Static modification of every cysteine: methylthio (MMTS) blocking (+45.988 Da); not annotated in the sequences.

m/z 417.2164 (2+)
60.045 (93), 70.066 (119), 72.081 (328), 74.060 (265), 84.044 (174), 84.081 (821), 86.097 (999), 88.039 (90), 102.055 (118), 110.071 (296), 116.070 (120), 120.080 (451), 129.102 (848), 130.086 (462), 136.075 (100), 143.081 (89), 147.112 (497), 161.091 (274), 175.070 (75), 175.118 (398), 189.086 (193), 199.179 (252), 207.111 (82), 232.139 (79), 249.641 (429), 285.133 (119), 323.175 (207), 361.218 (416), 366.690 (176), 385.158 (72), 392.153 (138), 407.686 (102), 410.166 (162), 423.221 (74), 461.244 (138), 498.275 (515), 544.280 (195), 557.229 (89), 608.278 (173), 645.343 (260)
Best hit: TSFHSVR
Reliability: 0.99
Modifications: none | Formula: C36H56N12O11 | Theoretical neutral mass: 832.4192 Da | Error: -1.1 ppm | Matched intensity: 42% | Cleavages seen: 5 of 6 | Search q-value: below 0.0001 | Protein match: Serine/threonine-protein kinase RIO2 (RIO2, P40160) | Location: 130-136 | Organism: Saccharomyces cerevisiae | Measured neutral mass: 832.418 Da
Fragment ions: immonium S (60.045) | immonium V (72.081) | a1 (74.060) | immonium H (110.071) | immonium F (120.080) | a2 (161.091) | y1 (175.118) | b2 (189.086) | y4^2 (249.641) | int FH (285.133) | y5^2 (323.175) | y3 (361.218) | y6^2 (366.690) | y4 (498.275) | y5 (645.343)

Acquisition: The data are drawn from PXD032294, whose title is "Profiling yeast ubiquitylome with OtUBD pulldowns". Origin (species): Saccharomyces cerevisiae. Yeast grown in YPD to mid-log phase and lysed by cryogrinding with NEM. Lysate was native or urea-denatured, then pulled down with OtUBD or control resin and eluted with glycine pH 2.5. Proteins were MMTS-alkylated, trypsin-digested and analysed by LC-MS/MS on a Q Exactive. Conditions of this sample: material: whole cell lysate, affinity pulldown eluate; medium: YPD; time: mid-exponential phase. Digestion enzyme: trypsin. MS/MS acquired on Q Exactive.